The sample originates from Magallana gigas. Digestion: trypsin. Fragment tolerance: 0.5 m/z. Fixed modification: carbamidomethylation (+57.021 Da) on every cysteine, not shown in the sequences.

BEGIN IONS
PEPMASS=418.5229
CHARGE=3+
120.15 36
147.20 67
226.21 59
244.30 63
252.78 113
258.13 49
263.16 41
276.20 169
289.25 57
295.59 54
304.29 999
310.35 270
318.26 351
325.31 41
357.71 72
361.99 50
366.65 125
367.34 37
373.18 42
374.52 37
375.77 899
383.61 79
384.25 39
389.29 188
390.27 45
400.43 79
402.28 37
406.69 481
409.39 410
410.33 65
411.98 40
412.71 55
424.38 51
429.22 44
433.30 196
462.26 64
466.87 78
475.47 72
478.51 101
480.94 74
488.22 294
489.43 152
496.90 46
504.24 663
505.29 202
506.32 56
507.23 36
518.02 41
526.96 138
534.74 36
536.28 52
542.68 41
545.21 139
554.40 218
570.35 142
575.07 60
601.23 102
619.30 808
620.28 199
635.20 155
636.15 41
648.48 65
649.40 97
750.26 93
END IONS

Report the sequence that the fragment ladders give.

The precursor at m/z 418.5229 with charge 3+ has a neutral mass of 1252.547 Da.

Beginning at water plus a proton (19.018), read the y ions from the C-terminus:
y1 147.20: +128.18 = K/Q
y2 276.20: +129.00 = E
y3 389.29: +113.09 = L/I
y4 504.24: +114.95 = D
y5 619.30: +115.06 = D
Beyond the last y ion, up to the whole peptide (MH+): 634.25 = a stretch that the mass alone does not identify

The b series is read from the N-terminus and starts from a proton (1.007):
b? 373.18: +372.17 = maybe W + W
b? 488.22: +115.04 = D
b? 635.20: +146.98 = F
b? 750.26: +115.06 = D

These steps get as far as [372.17]DFDDLE(K/Q), leaving the gaps open. Mass does not tell L from I, so L stands for either.

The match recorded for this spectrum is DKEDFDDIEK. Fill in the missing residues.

372.17 = DKE (calculated 372.164)
The peptide's calculated mass is 1252.546 Da.

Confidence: 99%
Fragment assignments: y1 147.20 | y2 276.20 | y3 389.29 | y4 504.24 | y4²⁺ 252.78 | y5 619.30 | y5²⁺ 310.35 | b3 373.18 | b4 488.22 | b5 635.20 | b5²⁺ 318.26 | b6 750.26 | b6²⁺ 375.77 | b7²⁺ 433.30 | b9²⁺ 554.40 | y2-H2O 258.13 | b6-H2O²⁺ 366.65 | b9-H2O²⁺ 545.21 | immonium F 120.15 | y3 13C 390.27 | y4 13C 505.29 | y5 13C 620.28 | b5 13C 636.15